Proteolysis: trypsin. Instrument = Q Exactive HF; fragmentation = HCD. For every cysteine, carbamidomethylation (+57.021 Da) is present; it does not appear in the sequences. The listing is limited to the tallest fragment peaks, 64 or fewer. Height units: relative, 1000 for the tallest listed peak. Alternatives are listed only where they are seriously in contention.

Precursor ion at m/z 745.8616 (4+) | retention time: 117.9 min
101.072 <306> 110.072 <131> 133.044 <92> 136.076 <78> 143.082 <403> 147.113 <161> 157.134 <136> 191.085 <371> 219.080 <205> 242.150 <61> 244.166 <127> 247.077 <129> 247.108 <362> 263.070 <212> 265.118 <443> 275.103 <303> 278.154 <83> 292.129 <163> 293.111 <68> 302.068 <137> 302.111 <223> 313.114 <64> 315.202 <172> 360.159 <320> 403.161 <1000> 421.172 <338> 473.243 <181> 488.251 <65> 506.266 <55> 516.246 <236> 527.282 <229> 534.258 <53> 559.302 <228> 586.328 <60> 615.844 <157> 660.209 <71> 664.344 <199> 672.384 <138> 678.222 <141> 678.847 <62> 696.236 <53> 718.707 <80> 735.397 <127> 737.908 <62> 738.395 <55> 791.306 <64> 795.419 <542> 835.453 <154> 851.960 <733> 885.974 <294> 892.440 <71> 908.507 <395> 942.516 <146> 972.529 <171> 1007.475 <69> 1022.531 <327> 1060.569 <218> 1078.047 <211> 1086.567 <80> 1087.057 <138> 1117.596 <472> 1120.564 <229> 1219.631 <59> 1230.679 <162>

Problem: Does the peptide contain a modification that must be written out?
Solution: Yes, oxidation on M3.

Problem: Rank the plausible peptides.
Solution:
- SMM[+15.9949]DGGTIQCLTSILHVIDLDHPDAPK	probable, 95%

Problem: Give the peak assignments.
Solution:
y1 147.11
y2 244.17
y3 315.20
y5 527.28
y6 664.34
y9 1007.48
y10 1120.56
y11 1219.63
y12++ 678.85
y13++ 735.40
y15++ 835.45
y16++ 885.97
y17++ 942.52
y18++ 1022.53
y19++ 1086.57
b2 219.08
b7 696.24
y19-NH3++ 1078.05
b7-H2O 678.22
b8-H2O 791.31
a2 191.09
immonium Q 101.07
immonium H 110.07
immonium C(cam) 133.04
Further peaks fit a co-eluting peptide: EYQIIDMLIGPTLKDEVMK (3+, m/z 746.06): y2 278.15, b2 293.11, b3 421.17, y4 506.27, b4 534.26, y9 1060.57, y10 1117.60, y11 1230.68